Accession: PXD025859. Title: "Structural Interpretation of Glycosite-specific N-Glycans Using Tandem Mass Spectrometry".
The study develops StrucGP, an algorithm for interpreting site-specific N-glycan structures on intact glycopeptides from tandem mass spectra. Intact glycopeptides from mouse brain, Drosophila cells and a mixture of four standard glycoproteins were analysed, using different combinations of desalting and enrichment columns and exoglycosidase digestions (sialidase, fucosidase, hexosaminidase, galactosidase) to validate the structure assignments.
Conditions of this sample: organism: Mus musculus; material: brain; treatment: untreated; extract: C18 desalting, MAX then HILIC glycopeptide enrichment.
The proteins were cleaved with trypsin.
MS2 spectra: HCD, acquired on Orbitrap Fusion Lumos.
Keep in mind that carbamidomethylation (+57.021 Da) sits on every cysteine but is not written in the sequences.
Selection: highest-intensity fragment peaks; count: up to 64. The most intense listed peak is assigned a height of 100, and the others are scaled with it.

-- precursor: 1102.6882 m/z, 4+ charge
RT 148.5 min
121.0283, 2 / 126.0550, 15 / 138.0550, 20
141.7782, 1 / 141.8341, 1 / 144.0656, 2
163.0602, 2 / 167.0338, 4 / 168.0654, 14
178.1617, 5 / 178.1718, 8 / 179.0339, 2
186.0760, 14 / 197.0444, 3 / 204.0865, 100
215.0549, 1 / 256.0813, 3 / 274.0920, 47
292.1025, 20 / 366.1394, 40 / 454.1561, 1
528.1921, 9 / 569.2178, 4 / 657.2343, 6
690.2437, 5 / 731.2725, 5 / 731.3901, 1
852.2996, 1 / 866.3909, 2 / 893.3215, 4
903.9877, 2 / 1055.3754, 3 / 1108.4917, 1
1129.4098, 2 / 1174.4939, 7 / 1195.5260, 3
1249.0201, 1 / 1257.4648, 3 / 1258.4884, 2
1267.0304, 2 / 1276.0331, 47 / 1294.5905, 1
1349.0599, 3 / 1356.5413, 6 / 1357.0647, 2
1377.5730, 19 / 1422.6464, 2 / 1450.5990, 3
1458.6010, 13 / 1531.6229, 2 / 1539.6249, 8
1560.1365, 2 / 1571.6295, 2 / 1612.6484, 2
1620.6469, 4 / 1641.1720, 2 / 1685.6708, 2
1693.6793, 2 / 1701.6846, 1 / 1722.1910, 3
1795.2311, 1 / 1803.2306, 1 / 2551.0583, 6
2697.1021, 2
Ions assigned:
ion	m/z
b9	1129.4098
b10 +Q	1257.4648
b11 +V	1356.5413
b14 +SGA	1571.6295
b15 +N	1685.6708
HexNAc fragment oxonium	138.0550
HexNAc fragment oxonium	144.0656
HexNAc-2H2O oxonium	168.0654
HexNAc-H2O oxonium	186.0760
HexNAc oxonium	204.0865
NeuAc-H2O oxonium	274.0920
NeuAc oxonium	292.1025
HexHexNAc oxonium	366.1394
Hex2HexNAc oxonium	528.1921
HexHexNAcNeuAc oxonium	657.2343
Y0²⁺	1174.4939
Y1²⁺	1276.0331
Y1+Fuc²⁺	1349.0599
Y2²⁺	1377.5730
Y2+Fuc²⁺	1450.5990
Y3²⁺	1458.6010
Y4²⁺	1539.6249
Y5²⁺	1620.6469
Y1	2551.0583
Y1+Fuc	2697.1021
Leading candidate: DEGDYFCELQVSGANPMSSN(HexNAc4Hex5Fuc1NeuAc1)K
Conf.: 90%
Not ruled out: none found
Modified residues: an N-glycan of composition HexNAc4Hex5Fuc1NeuAc1 on N20
Calculated monoisotopic mass: 4406.7082 Da
Matched intensity: 79%
Backbone bonds with an ion: 5 of 20
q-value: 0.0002
Source protein: Thy-1 membrane glycoprotein (Thy1, P01831)
Protein's organism: Mus musculus
Neutral mass: 4406.724 Da
Stretches of unproven order: D1-L9, S12-A14, P16-K21